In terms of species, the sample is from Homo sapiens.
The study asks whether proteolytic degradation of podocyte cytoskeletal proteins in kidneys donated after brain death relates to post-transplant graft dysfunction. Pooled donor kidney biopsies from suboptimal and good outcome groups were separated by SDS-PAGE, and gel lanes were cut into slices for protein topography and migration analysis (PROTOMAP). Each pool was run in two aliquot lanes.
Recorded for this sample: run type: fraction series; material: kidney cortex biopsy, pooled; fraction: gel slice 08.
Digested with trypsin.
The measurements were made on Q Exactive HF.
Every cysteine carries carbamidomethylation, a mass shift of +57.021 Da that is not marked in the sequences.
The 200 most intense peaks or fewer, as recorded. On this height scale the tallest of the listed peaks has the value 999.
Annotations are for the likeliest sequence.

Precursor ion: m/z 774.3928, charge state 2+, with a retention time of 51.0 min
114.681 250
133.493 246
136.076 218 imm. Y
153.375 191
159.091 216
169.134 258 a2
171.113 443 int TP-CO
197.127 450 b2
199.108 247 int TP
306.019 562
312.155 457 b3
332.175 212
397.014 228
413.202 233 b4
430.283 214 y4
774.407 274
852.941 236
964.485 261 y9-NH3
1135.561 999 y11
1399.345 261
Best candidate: (+26.02)-LGDTPGVSYSDIAAR
Confidence in the match: 0.40
Also possible: none